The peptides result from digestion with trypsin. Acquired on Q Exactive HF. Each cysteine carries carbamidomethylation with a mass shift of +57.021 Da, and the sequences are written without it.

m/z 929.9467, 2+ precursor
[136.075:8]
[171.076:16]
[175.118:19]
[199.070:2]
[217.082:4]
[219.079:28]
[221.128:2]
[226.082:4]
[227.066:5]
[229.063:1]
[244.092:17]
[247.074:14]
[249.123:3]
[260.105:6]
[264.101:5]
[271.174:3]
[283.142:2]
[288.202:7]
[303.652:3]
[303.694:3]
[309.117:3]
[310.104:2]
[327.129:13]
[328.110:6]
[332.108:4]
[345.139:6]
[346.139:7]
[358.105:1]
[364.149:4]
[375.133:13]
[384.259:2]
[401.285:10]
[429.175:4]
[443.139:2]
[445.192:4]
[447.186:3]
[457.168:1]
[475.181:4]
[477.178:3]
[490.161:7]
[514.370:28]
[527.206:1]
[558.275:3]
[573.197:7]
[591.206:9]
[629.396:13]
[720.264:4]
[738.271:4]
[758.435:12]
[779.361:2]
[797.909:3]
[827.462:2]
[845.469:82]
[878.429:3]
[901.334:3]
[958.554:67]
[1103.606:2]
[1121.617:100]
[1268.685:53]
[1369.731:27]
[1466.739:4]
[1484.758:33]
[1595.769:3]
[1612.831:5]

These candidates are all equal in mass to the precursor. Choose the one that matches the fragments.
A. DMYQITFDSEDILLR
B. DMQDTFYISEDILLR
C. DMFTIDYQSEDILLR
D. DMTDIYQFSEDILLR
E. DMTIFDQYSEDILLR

Choose B, DMQDTFYISEDILLR.

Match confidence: 0.99
Fragment assignments:
  175.12 y1
  288.20 y2
  401.29 y3
  514.37 y4
  629.40 y5
  758.44 y6
  845.47 y7
  958.55 y8
  1121.62 y9
  1268.69 y10
  1369.73 y11
  1484.76 y12
  247.07 b2
  375.13 b3
  490.16 b4
  591.21 b5
  738.27 b6
  901.33 b7
  271.17 y2-NH3
  384.26 y3-NH3
  827.46 y7-H2O
  1103.61 y9-H2O
  1466.74 y12-H2O
  797.91 y13-H2O^2+
  229.06 b2-H2O
  358.11 b3-NH3
  573.20 b5-H2O
  720.26 b6-H2O
  219.08 a2
  199.07 int. DT-H2O
  217.08 int. DT
  221.13 int. TF-CO
  244.09 int. QD
  249.12 int. TF
  260.11 int. MQ
  327.13 int. QDT-H2O
  332.11 int. SED
  345.14 int. QDT
  346.14 int. DTF-H2O
  364.15 int. DTF
  445.19 int. ISED
  136.08 imm(Y)